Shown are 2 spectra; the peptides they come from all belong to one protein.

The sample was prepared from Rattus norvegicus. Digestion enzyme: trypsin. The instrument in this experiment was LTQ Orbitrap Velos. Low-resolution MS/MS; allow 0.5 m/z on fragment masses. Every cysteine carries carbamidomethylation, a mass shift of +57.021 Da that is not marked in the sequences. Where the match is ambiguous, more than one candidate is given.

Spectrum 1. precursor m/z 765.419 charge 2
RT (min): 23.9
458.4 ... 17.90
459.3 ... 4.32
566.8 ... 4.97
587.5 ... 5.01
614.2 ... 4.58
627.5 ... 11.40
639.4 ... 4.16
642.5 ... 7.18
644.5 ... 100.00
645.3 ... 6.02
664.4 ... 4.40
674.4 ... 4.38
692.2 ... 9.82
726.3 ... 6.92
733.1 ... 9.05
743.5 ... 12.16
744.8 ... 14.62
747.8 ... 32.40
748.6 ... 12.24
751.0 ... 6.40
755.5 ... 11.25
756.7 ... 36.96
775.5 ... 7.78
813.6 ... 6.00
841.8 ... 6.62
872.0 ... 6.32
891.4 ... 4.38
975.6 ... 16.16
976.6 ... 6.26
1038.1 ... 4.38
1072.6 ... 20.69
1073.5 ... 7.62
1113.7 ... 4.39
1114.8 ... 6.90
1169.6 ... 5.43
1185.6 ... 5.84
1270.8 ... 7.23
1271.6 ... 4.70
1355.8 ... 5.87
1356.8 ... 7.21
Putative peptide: LEGVRAETSELGLR - firm, 99%
Identified fragments:
* 458.4 = y4
* 587.5 = y5
* 674.4 = y6
* 775.5 = y7
* 975.6 = y9
* 644.5 = y12++
* 755.5 = b7
* 1072.6 = b10
* 1185.6 = b11
* 1355.8 = b13
* 1113.7 = y10-H2O
* 1270.8 = y12-NH3
* 756.7 = precursor-H2O++
* 459.3 = y4 isotope
* 976.6 = y9 isotope
* 1073.5 = b10 isotope
* 1271.6 = y12-NH3 isotope

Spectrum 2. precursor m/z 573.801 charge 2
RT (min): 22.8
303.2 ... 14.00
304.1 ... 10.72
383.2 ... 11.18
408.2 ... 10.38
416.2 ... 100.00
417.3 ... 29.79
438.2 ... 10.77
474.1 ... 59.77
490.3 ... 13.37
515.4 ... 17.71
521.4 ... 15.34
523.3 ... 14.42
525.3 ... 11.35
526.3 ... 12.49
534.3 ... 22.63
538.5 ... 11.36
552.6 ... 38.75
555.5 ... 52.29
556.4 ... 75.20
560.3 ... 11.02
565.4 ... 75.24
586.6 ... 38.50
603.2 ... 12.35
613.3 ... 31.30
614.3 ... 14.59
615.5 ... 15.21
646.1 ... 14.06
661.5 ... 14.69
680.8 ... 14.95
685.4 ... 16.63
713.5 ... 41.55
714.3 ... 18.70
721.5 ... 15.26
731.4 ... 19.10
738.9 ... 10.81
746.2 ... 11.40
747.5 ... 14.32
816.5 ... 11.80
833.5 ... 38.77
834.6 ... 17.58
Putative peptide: EALSCAVLQR - firm, 99%
Identified fragments:
* 303.2 = y2
* 416.2 = y3
* 515.4 = y4
* 586.6 = y5
* 833.5 = y7
* 474.1 = y8++
* 731.4 = b7
* 383.2 = b4-H2O
* 816.5 = y7-NH3 or a8
* 834.6 = y7 isotope

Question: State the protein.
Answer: Ciliary rootlet coiled-coil, rootletin (Crocc, A0A8I5ZN13).